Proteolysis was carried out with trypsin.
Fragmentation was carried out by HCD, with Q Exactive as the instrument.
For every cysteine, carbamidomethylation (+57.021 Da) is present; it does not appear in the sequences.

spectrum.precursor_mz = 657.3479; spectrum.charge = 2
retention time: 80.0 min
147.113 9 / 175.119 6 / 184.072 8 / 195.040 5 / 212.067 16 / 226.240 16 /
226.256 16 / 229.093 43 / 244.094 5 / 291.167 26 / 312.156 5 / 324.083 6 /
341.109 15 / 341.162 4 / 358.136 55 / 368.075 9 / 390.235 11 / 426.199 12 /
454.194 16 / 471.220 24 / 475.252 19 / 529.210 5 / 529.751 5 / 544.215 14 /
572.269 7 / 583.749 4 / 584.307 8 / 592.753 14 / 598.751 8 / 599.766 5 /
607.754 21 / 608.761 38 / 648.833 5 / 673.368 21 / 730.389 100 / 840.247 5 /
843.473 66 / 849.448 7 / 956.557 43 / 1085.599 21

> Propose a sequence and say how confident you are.
  NNELLGPWVGSK, 99%

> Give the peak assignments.
147.113 is y1, 212.067 is b2-NH3, 229.093 is b2, 244.094 is NE internal, 291.167 is y3, 341.109 is b3-NH3, 341.162 is GPW internal, 358.136 is b3, 390.235 is y4, 454.194 is b4-NH3, 471.220 is b4, 584.307 is b5, 648.833 is p-NH3^2+, 673.368 is y6, 730.389 is y7, 843.473 is y8, 956.557 is y9, 1085.599 is y10